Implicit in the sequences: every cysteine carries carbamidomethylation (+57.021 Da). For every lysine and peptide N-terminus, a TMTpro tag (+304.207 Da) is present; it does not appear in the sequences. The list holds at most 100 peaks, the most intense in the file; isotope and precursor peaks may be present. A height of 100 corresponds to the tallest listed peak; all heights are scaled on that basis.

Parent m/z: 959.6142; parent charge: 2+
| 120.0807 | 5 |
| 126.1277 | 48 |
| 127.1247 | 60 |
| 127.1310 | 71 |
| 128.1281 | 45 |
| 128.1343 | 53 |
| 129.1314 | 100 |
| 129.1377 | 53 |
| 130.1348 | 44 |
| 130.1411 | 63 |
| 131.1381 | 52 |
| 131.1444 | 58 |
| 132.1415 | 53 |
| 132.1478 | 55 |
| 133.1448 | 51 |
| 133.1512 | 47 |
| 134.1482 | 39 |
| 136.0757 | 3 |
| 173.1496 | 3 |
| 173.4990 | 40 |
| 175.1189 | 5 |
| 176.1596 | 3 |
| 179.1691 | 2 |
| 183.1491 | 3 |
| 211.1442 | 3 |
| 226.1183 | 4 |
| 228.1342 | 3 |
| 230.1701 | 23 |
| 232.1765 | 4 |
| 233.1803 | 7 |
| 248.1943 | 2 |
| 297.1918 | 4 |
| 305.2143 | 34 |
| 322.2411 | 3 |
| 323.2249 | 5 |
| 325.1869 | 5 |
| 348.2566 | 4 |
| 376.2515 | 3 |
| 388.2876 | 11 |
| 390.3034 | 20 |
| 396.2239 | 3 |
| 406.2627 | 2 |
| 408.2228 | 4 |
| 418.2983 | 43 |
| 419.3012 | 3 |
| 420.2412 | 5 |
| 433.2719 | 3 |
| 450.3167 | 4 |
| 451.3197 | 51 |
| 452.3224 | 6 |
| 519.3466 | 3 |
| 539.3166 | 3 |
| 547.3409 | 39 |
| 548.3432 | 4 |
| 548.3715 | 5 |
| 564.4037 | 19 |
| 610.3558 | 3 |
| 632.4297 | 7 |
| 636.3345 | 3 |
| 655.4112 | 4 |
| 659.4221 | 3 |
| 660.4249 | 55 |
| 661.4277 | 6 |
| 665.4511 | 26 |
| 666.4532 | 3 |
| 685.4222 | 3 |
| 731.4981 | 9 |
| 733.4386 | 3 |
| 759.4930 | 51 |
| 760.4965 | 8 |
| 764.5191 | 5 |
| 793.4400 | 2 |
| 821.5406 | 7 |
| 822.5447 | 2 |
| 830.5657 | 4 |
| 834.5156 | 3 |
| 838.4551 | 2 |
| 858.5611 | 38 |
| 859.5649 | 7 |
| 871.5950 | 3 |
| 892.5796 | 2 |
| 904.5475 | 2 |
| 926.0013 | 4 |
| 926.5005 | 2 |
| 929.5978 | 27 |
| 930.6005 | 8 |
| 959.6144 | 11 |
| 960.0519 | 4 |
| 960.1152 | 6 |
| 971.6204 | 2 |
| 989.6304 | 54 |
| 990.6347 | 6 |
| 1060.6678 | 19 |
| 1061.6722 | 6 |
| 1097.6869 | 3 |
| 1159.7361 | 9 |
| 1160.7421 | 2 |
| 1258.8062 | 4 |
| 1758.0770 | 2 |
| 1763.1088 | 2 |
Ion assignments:
451.3197: y1
564.4037: y2
665.4511: y3
764.5191: y4
821.5406: y5
892.5796: y6
989.6304: y7
1060.6678: y8
1159.7361: y9
1258.8062: y10
418.2983: b1
547.3409: b2
660.4249: b3
759.4930: b4
858.5611: b5
929.5978: b6
1097.6869: b8
971.6204: y7-H2O
390.3034: a1
519.3466: a2
632.4297: a3
731.4981: a4
830.5657: a5
959.6144: prec++
226.1183: internal PAG
228.1342: internal AGV
325.1869: internal PAGV
539.3166: internal PAGVTL
305.2143: cleaved tag
126.1277: reporter
127.1247: reporter
127.1310: reporter
128.1281: reporter
128.1343: reporter
129.1314: reporter
129.1377: reporter
130.1348: reporter
130.1411: reporter
131.1381: reporter
131.1444: reporter
132.1415: reporter
132.1478: reporter
133.1448: reporter
133.1512: reporter
134.1482: reporter
419.3012: b1 isotope
452.3224: y1 isotope
548.3432: b2 isotope
661.4277: b3 isotope
666.4532: y3 isotope
760.4965: b4 isotope
822.5447: y5 isotope
859.5649: b5 isotope
930.6005: b6 isotope
960.1152: prec++ isotope
990.6347: y7 isotope
1061.6722: y8 isotope
1160.7421: y9 isotope
Best hit: IELVVAPAGVTLK, probability 0.99
PTMs: only the fixed ones; Molecular formula: C77[13C]14H158N16[15N]4O23; Backbone bonds with an ion: 12 of 12; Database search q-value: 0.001; Source protein: Inosine-5'-monophosphate dehydrogenase 1 (Impdh1, D3ZLZ7); Location: 183-195; Species: Rattus norvegicus; Measured neutral mass: 1917.214 Da

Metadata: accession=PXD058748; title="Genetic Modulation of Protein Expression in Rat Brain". The sample analysed here came from Rattus norvegicus. Recorded for this sample: material: whole brain. The peptides result from digestion with trypsin. The fragmentation method was HCD, and the measurements were made on Orbitrap Fusion.